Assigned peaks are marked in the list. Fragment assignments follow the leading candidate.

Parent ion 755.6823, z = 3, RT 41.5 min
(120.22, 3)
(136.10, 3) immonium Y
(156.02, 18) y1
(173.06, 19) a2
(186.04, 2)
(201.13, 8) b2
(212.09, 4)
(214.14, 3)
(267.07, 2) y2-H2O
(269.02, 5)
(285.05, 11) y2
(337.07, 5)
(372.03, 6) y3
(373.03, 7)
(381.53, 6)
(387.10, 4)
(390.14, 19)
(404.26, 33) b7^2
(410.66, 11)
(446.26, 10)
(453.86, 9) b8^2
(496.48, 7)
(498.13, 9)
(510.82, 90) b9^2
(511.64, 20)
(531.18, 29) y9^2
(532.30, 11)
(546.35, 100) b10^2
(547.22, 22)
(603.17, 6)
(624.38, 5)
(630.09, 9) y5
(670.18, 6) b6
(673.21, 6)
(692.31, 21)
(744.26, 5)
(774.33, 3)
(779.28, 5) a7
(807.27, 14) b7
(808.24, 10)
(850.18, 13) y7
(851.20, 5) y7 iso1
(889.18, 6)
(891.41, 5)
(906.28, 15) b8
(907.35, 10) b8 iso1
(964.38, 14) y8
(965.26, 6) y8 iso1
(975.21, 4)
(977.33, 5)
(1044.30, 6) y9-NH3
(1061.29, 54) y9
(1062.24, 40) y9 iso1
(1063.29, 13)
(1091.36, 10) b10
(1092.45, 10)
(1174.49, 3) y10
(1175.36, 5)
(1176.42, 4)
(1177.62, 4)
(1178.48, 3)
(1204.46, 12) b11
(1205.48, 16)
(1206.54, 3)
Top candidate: SLFHNAHVNALPNGYEESEH
Match probability: 99%
Error: +0.2 ppm
Intensity explained: 66%
Backbone bonds with an ion: 13 of 19
Neutral mass: 2264.025 Da

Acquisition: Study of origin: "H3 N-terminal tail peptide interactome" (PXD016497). The sample was prepared from Xenopus laevis. Recorded for this sample: material: egg extract; extract: biotinylated H3.3 N-terminal tail peptide pull-down, streptavidin beads. The protein sample was treated with trypsin for digestion. Acquisition details: instrument Orbitrap Fusion, fragmentation HCD. Fragment tolerance: 0.5 m/z.